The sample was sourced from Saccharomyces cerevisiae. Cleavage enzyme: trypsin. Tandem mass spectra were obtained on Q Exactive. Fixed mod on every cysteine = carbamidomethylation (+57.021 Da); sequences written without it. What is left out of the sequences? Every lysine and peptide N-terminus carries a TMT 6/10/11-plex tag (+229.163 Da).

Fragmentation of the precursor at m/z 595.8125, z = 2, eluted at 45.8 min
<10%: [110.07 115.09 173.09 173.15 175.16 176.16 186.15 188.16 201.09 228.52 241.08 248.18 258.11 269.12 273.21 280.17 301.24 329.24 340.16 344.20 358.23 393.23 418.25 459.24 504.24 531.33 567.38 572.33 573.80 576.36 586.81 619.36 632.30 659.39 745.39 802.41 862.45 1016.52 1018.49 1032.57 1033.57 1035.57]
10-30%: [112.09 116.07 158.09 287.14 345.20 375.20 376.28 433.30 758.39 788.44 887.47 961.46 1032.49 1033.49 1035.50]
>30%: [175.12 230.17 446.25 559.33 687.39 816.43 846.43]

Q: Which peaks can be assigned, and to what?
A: 175.12 y1 +R | 375.20 y3 +AE | 504.24 y4 +E | 632.30 y5 +Q | 745.39 y6 +L | 846.43 y7 +T | 345.20 b1 +D | 446.25 b2 +T | 559.33 b3 +L | 687.39 b4 +Q | 816.43 b5 +E | 887.47 b6 +A | 1016.52 b7 +E | 158.09 y1-NH3 | 287.14 y2-NH3 | 418.25 a2 | 531.33 a3 | 659.39 a4 | 788.44 a5 | 586.81 precursor-H2O++ | 173.09 EA-CO internal | 201.09 EA internal | 258.11 QE internal | 112.09 imm R-NH3 | 230.17 tag ion

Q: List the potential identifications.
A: DTLQEAER (confidence 99%)